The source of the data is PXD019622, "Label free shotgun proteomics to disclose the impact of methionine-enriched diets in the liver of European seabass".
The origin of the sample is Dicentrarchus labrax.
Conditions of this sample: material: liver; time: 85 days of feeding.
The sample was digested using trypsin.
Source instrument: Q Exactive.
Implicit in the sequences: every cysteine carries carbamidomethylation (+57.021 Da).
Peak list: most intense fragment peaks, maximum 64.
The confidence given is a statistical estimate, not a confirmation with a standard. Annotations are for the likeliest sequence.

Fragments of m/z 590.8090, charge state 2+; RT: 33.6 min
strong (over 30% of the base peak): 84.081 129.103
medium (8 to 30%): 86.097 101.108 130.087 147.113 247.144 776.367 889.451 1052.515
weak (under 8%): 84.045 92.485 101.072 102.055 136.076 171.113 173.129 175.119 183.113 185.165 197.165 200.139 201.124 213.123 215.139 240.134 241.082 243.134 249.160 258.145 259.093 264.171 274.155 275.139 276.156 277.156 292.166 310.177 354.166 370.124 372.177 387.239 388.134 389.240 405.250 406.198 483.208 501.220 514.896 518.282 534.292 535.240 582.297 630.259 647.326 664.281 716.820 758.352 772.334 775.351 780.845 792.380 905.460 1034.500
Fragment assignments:
84.08: immonium K-NH3
129.10: y1-H2O
889.45: y7
1052.52: y8
147.11: y1
86.10: immonium L/I
130.09: y1-NH3
776.37: y6
101.11: a1
258.15: y2-H2O
276.16: y2
389.24: y3
136.08: immonium Y
501.22: int(LEEE)
647.33: y5
102.06: immonium E
518.28: y4
582.30: precursor-NH3^2+
292.17: b2
84.05: immonium E-H2O
792.38: b6
275.14: b2-NH3
274.16: b2-H2O
372.18: int(LEE)
388.13: int(EEE)
905.46: b7
387.24: b3-H2O
405.25: b3
1034.50: b8
758.35: y6-H2O
264.17: a2
406.20: int(YLE)
535.24: int(YLEE)
354.17: int(LEE-H2O)
775.35: b6-NH3
534.29: b4
370.12: int(EEE-H2O)
Putative peptide: KYLEEELEK
Match probability: 0.99
Mods: none
Formula: C53H85N11O19
Calculated mass: 1179.6023 Da
Error: +1.0 ppm
Neutral mass: 1179.603 Da
Residues the ladder does not order: none